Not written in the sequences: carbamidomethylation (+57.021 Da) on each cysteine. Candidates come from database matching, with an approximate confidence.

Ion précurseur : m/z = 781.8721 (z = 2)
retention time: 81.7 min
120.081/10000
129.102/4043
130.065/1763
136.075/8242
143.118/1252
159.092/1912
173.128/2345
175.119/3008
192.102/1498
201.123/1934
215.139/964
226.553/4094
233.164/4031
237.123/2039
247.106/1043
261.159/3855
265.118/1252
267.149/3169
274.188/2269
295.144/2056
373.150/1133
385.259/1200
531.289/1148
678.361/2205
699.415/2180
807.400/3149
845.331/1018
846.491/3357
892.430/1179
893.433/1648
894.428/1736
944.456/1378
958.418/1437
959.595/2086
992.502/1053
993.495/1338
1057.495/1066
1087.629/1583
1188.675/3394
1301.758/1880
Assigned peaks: 120.081 imm F, 201.123 y2-H2O, 267.149 a2, 295.144 b2, 992.502 y9
Candidate: FFEFSKNDELSIS (0.55)
Neutral mass: 1561.730 Da

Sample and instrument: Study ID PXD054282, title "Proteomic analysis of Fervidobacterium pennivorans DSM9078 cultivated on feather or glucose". Sample source (organism): Fervidobacterium pennivorans DSM 9078. Conditions of this sample: strain: DSM 9078; genome: CP003260. enzyme=trypsin. The peptides were measured on Orbitrap Exploris 480.